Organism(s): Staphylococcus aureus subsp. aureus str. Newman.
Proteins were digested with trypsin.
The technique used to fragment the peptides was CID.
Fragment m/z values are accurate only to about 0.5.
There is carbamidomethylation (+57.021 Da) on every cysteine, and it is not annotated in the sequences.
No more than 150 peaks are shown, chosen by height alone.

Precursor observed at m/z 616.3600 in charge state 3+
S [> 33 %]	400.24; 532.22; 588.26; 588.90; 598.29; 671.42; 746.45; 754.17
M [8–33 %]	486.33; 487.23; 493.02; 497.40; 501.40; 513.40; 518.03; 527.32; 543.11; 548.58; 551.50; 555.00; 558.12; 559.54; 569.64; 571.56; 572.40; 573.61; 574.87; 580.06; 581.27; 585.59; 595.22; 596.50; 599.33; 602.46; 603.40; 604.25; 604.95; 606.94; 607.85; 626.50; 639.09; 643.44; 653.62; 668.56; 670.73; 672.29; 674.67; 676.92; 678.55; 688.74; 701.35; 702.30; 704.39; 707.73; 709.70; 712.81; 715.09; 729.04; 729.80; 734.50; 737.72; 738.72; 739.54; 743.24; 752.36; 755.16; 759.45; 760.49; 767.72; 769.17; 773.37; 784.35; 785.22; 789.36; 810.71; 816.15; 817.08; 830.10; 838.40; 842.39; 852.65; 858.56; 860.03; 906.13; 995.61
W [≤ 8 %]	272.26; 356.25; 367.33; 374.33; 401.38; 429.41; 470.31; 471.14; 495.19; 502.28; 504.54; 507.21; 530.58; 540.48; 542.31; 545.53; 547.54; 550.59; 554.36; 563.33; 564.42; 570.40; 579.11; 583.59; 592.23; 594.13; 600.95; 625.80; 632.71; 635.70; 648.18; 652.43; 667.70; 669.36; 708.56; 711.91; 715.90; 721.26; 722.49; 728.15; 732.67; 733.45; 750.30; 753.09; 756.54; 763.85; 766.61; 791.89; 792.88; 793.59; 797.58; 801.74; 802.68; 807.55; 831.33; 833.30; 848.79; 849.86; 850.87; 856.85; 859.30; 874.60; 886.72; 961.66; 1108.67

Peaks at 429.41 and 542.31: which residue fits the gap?
Measured gap 112.90 versus residue mass 113.08: a match to leucine or isoleucine (L/I).

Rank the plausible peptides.
ISEVLELPNLIEIQTK(+8.01) - 99%

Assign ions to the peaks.
588.90: y10++
532.22: y9++
671.42: b6
739.54: y6
653.62: y11++
626.50: y5
555.00: b10++
672.29: b6 13C
995.61: b9
497.40: y4
759.45: y13++
852.65: y7
1108.67: b10
542.31: b5
429.41: b4

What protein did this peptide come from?
DNA-directed RNA polymerase subunit beta (rpoB, A6QEJ4), residues 20 to 35.

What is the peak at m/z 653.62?
At m/z 653.62 the ion is y11++, which denotes the last 11 residues (ELPNLIEIQTK), charge 2+.

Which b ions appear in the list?
b4, b5, b6, b9 and b10.